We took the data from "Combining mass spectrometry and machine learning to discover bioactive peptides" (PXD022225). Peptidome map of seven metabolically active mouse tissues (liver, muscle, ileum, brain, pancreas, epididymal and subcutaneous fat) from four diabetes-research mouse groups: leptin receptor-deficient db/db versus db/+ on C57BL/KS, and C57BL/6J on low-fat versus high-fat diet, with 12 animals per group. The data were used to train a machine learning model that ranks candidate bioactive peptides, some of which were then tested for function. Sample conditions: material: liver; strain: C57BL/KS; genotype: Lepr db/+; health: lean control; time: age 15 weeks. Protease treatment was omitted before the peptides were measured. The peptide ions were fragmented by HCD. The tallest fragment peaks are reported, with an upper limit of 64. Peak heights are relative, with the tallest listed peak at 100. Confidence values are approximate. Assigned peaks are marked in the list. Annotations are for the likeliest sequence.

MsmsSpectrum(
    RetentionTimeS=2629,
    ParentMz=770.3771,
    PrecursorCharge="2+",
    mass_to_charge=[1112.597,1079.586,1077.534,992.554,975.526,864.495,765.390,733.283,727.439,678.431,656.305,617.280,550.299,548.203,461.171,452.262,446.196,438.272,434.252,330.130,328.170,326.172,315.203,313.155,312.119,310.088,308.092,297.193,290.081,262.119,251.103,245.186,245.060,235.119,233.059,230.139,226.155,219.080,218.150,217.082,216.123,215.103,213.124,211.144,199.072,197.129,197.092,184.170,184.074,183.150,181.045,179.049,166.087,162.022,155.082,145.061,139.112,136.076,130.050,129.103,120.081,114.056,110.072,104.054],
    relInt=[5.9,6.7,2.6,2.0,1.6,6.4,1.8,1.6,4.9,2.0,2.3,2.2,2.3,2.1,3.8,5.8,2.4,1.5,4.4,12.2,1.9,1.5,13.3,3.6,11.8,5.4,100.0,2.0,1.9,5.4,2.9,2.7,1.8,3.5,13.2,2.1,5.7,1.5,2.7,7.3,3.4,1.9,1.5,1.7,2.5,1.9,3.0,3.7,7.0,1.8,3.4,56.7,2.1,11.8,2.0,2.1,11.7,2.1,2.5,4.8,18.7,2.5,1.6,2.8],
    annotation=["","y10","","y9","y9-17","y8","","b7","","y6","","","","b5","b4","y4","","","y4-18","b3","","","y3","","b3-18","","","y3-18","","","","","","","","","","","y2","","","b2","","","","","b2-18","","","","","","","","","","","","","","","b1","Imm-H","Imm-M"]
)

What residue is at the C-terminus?
Residue: alanine (A).

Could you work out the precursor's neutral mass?
M = (m/z − 1.00728) × 2 = 1538.740 Da.

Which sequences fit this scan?
1) (+42.01)-ATDMSQGELIHPKA (confident)

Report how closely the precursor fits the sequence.
A theoretical m/z of 770.3772 puts the error at -0.2 ppm.

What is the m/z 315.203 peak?
m/z 315.203, ion y3, the last 3 residues (PKA), charge 1+.

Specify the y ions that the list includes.
y2, y3, y4, y6, y8, y9 and y10.

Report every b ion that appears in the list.
b1, b2, b3, b4, b5 and b7.